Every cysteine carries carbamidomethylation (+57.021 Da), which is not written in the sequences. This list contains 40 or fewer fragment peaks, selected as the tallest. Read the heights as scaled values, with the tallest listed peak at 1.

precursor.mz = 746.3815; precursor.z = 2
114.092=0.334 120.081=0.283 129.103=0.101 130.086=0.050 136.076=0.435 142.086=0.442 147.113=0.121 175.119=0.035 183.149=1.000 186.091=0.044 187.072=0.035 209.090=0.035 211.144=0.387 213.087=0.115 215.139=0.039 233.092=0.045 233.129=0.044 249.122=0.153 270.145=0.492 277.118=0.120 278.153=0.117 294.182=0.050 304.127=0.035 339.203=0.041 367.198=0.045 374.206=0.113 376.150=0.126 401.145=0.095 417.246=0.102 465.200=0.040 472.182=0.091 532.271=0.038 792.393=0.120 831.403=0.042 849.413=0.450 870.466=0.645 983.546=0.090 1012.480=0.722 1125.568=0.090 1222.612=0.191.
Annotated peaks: y1 +K (147.113) | y2 +M (278.153) | y7 (792.393) | y8 +G (849.413) | y9 +Y (1012.480) | y10 +I (1125.568) | y11 +P (1222.612) | b1 +(+42.01)-V (142.086) | b2 +Q (270.145) | b3 +P (367.198) | y1-18 (129.103) | y1-17 (130.086) | y8-18 (831.403) | a1 (114.092) | a3 (339.203) | internal-PI-28 (183.149) | internal-PI (211.144) | internal-PIY (374.206) | Y immonium (136.076)
Best match: (+42.01)-VQPIYGGTNEIMK
Certainty: near certain
Other candidates: -
Mass error: +3.0 ppm
Protein match: Long-chain specific acyl-CoA dehydrogenase, mitochondrial (ACADL, P28330)
Species: Homo sapiens
Order not fixed by the main ion series: G7-I11

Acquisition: Sample organism: Homo sapiens. The sample was digested using trypsin. Fragmentation | HCD.